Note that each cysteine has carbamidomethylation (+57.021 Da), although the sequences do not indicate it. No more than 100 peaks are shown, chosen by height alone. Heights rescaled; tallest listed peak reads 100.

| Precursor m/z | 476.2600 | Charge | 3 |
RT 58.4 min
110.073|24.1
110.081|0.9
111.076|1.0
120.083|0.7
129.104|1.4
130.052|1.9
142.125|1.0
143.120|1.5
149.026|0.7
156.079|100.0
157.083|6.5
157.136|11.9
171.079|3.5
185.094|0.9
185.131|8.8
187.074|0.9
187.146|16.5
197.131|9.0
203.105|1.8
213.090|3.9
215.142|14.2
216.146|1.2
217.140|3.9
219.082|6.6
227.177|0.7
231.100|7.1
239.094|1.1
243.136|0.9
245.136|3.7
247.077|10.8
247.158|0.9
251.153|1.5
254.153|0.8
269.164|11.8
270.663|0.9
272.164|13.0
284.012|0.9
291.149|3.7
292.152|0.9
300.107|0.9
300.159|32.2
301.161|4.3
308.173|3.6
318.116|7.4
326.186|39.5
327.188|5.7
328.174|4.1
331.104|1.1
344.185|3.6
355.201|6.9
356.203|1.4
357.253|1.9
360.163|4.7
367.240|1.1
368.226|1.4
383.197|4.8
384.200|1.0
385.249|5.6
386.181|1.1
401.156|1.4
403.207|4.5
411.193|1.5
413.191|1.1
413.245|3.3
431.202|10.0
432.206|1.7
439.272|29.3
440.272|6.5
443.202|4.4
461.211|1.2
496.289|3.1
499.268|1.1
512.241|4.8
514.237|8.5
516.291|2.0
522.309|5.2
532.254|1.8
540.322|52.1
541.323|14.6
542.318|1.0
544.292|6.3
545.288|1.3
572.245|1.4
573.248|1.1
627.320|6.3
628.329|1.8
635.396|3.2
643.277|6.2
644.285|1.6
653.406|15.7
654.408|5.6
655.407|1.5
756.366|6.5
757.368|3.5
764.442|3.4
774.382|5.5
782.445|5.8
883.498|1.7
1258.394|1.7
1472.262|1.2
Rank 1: LADMLTEITLGLH (confident)
Mods: none
Chemical formula: C63H107N15O20S
Mass error: +3.1 ppm
Bonds covered: 11 of 12
Species: Homo sapiens
Order not shown by the fragments: L1-A2
Interpreted peaks:
| m/z | ion |
|---|---|
| 110.073 | Imm-H |
| 111.076 | Imm-H isotope |
| 156.079 | y1 |
| 157.083 | y1 isotope |
| 157.136 | a2 |
| 185.131 | b2 |
| 187.074 | internal AD |
| 187.146 | internal LT-CO |
| 197.131 | internal LT-H2O |
| 203.105 | internal TE-CO |
| 213.090 | internal TE-H2O |
| 215.142 | internal LT |
| 216.146 | internal LT isotope |
| 217.140 | internal ML-CO |
| 219.082 | internal DM-CO |
| 231.100 | internal TE |
| 243.136 | internal EI |
| 245.136 | internal ML |
| 247.077 | internal DM |
| 251.153 | y2-H2O |
| 269.164 | y2 |
| 270.663 | y5 2+ |
| 272.164 | a3 |
| 300.159 | b3 |
| 301.161 | b3 isotope |
| 308.173 | y3-H2O |
| 318.116 | internal ADM |
| 326.186 | y3 |
| 327.188 | y3 isotope |
| 344.185 | internal LTE |
| 360.163 | internal DML |
| 385.249 | internal ITLG |
| 403.207 | a4 |
| 413.191 | b4-H2O |
| 431.202 | b4 |
| 432.206 | b4 isotope |
| 439.272 | y4 |
| 440.272 | y4 isotope |
| 461.211 | internal DMLT |
| 516.291 | a5 |
| 522.309 | y5-H2O |
| 540.322 | y5 |
| 541.323 | y5 isotope |
| 544.292 | b5 |
| 627.320 | b6-H2O |
| 628.329 | b6-H2O isotope |
| 635.396 | y6-H2O |
| 653.406 | y6 |
| 654.408 | y6 isotope |
| 655.407 | y6 2nd isotope |
| 756.366 | b7-H2O |
| 757.368 | b7-H2O isotope |
| 764.442 | y7-H2O |
| 774.382 | b7 |
| 782.445 | y7 |
| 883.498 | y8 |

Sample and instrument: Sample: Homo sapiens. MS/MS fragmentation: HCD.